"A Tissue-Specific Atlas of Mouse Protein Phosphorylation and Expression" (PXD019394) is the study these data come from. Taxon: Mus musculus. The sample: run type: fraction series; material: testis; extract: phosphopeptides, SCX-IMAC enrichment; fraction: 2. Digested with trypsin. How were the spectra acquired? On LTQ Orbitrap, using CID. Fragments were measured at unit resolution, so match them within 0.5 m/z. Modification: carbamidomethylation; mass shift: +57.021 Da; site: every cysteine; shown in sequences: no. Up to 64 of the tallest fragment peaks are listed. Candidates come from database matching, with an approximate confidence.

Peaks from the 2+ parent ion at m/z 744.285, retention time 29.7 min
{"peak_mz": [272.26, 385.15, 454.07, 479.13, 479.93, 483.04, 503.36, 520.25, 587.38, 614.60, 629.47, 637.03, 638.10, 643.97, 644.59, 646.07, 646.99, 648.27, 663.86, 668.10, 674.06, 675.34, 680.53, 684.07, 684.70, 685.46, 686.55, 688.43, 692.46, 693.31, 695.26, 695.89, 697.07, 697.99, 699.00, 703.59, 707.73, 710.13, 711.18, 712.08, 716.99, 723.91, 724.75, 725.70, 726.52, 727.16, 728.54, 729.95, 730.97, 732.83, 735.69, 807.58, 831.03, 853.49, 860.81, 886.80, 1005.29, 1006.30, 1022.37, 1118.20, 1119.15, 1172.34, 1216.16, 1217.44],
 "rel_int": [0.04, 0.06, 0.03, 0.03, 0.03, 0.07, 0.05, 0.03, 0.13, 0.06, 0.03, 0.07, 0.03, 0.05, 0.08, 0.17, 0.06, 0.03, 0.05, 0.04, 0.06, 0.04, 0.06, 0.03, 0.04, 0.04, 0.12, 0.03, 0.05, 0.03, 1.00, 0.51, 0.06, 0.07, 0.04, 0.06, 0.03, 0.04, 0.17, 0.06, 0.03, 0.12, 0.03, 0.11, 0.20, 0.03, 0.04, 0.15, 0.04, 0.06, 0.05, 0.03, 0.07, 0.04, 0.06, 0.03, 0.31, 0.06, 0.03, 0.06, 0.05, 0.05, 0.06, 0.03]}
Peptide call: TDVS(ph)PPS(ph)PQM(ox)PR
ID confidence: fairly confident, 95%
Next best: nothing close
Modifications: phosphorylation on S4, phosphorylation on S7 and oxidation on M10 | Monoisotopic mass: 1486.5565 Da | Share of listed intensity explained: 35% | Bonds covered: 3 of 11 | Source protein: Calmodulin-regulated spectrin-associated protein 1 (Camsap1, A2AHC3) | Organism: Mus musculus | Measured neutral mass: 1486.555 Da | Residues the ladder does not order: T1-V3, P5-M10, P11-R12
Explained peaks: 272.26 (y2); 385.15 (b4-H3PO4); 483.04 (b4); 587.38 (y10-H3PO4++); 644.59 (y11-H3PO4++ or y5); 695.26 (p-H3PO4++); 1005.29 (y8); 1006.30 (y8 isotope); 1118.20 (b10-H3PO4); 1172.34 (y9); 1216.16 (b10)